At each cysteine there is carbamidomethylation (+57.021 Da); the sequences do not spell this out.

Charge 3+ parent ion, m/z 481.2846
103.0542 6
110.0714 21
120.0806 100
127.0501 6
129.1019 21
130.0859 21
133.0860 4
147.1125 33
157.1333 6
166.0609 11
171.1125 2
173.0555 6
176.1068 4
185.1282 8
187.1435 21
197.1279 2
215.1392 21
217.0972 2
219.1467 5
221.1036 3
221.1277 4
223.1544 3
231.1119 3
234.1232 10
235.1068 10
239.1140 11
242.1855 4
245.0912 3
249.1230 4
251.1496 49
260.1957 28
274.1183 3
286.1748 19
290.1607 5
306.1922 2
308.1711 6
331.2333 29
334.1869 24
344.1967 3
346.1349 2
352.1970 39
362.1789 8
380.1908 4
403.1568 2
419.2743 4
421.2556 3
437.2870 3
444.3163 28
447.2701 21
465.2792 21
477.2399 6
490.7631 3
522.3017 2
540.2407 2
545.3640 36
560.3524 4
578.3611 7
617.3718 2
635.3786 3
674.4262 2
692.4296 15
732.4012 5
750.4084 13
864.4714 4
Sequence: IHTLLGDFTLALK (confident)
Theoretical neutral mass: 1440.8341 Da
Precursor error: -1.4 ppm
Matched intensity: 85%
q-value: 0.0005
Precursor neutral mass: 1440.832 Da
Annotated peaks: 110.0714 = imm H | 120.0806 = imm F | 129.1019 = y1-H2O | 130.0859 = y1-NH3 | 147.1125 = y1 | 157.1333 = internal-LA-CO | 171.1125 = internal-LG | 173.0555 = internal-GD | 185.1282 = internal-LA | 187.1435 = internal-TL-CO | 197.1279 = internal-TL-H2O | 215.1392 = internal-TL | 221.1036 = internal-HT-H2O | 221.1277 = internal-FT-CO | 223.1544 = a2 | 231.1119 = internal-FT-H2O | 239.1140 = internal-HT | 242.1855 = y2-H2O | 249.1230 = internal-FT | 251.1496 = b2 | 260.1957 = y2 | 286.1748 = internal-TLA | 331.2333 = y3 | 334.1869 = b3-H2O | 352.1970 = b3 | 437.2870 = a4 | 444.3163 = y4 | 447.2701 = b4-H2O | 465.2792 = b4 | 490.7631 = b9-H2O++ | 545.3640 = y5 | 560.3524 = b5-H2O | 578.3611 = b5 | 617.3718 = b6-H2O | 635.3786 = b6 | 674.4262 = y6-H2O | 692.4296 = y6 | 732.4012 = b7-H2O | 750.4084 = b7 | 864.4714 = y8

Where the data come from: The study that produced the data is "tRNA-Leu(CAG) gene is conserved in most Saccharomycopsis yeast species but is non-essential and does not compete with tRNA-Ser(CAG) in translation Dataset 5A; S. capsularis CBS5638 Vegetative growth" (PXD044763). The biological source of the sample is Saccharomycopsis capsularis. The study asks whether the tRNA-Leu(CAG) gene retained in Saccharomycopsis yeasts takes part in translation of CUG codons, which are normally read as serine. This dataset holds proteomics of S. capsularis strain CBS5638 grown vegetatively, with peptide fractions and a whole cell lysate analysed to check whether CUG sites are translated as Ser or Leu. Conditions of this sample: strain: CBS5638; material: cells; time: 3 days (vegetative growth); medium: YPD agar. Digestion protease: trypsin. Instrument used: Q Exactive. Processing: isotope clusters collapsed and converted to charge 1; other peaks left as measured.